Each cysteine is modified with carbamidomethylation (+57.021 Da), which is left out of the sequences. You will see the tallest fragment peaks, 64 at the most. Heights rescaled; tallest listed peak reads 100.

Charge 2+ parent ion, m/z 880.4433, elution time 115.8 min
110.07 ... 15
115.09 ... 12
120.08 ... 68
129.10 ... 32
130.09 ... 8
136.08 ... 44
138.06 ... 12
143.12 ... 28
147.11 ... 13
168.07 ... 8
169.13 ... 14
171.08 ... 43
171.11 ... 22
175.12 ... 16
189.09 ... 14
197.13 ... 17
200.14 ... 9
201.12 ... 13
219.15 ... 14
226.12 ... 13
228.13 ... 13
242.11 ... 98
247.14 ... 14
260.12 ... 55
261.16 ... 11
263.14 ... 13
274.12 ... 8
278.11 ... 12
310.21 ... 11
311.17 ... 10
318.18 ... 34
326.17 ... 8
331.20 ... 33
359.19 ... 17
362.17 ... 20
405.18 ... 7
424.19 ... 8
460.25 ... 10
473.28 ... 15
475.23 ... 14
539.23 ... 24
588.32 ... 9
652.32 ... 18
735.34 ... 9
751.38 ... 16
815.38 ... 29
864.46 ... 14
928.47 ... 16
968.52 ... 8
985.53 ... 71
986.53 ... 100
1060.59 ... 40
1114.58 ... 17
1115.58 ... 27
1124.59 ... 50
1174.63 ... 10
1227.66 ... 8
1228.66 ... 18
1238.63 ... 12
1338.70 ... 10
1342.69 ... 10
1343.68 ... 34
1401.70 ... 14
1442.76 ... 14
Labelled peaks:
y1 +K 147.11
y2 +N 261.16
y4 +M[Oxidation]M 539.23
y5 +I 652.32
y6 +Y 815.38
y7 +I 928.47
y9 +PV 1124.59
y10 +N 1238.63
y11 +Y 1401.70
b2 +TS 189.09
b3 +A 260.12
b4 +V 359.19
y1-H2O 129.10
y1-NH3 130.09
y4-CH4SO 475.23
y5-CH4SO 588.32
y6-CH4SO 751.38
y7-CH4SO 864.46
y9-CH4SO 1060.59
y10-CH4SO 1174.63
b2-H2O 171.08
b3-H2O 242.11
a4 331.20
internal-PVI 310.21
internal-NPV 311.17
internal-YIM[Oxidation] 424.19
internal-PVIY 473.28
imm(Y) 136.08
Putative peptide: TSAVYNPVIYIM[Oxidation]MNK, 0.55; alternatively TSAVYNPVIYIMM[Oxidation]NK, 0.40
Localization is not certain.
Protein: Rhodopsin (RHO, P02699)
Position in protein: 297-311
Organism: Bos taurus
Measured neutral mass: 1758.872 Da

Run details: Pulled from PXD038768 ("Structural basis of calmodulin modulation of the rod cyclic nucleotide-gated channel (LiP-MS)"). Sample species: Bos taurus. The sample: material: rod outer segment membranes. The proteins underwent trypsin digestion. Run on Orbitrap Exploris 480, fragmented with HCD.